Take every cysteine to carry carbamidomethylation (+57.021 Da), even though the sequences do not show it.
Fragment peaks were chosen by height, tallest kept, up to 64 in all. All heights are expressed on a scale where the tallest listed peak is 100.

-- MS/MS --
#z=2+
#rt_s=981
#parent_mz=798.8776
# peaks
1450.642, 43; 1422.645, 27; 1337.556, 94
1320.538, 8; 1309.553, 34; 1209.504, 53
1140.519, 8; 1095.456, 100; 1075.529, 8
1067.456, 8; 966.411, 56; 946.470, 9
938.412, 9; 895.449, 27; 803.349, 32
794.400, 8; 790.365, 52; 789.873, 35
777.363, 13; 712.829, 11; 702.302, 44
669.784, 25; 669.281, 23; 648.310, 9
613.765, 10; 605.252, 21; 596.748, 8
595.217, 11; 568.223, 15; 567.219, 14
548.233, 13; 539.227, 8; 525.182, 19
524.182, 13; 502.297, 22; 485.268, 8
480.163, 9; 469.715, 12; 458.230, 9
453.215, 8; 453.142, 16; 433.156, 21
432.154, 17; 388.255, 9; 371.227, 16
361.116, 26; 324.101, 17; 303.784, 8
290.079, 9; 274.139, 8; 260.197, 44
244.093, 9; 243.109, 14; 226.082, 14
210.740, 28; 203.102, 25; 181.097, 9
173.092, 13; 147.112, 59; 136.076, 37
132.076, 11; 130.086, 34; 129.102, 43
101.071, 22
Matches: {"ATEREDTYENQIK": "99%"}
Modified residues: none | Matched intensity: 76% | Source protein: Tropomyosin-like (LOC116303629, A0A6P8IPS3) | Residues: 172-184
Fragment annotation: {"y(1)": 147.112, "y(2)": 260.197, "y(3)": 388.255, "y(4)": 502.297, "y(6)": 794.400, "y(7)": 895.449, "y(10) 2+": 648.310, "y(11) 2+": 712.829, "b(2)": 173.092, "b(4)": 458.230, "b(6)": 702.302, "b(7)": 803.349, "b(8)": 966.411, "b(9)": 1095.456, "b(9) 2+": 548.233, "b(10)": 1209.504, "b(10) 2+": 605.252, "b(11)": 1337.556, "b(11) 2+": 669.281, "b(12)": 1450.642, "y(1)-H2O": 129.102, "y(1)-NH3": 130.086, "y(3)-NH3": 371.227, "y(4)-NH3": 485.268, "b(9)-H2O 2+": 539.227, "b(11)-NH3": 1320.538, "a(3)": 274.139, "a(8)": 938.412, "a(9)": 1067.456, "a(11)": 1309.553, "a(12)": 1422.645, "precursor-H2O 2+": 789.873, "precursor-NH3 2+": 790.365, "EN-H2O internal": 226.082, "NQ internal": 243.109, "EN internal": 244.093, "immonium Q": 101.071, "immonium Y": 136.076, "b(11) 2+ isotope": 669.784}

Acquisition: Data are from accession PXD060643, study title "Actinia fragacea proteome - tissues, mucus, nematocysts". Species sampled: Actinia fragacea. Recorded for this sample: extract: SDT buffer protein extract, trypsin digest. The proteins had been digested by trypsin. How were the spectra acquired? On Q Exactive HF, using HCD.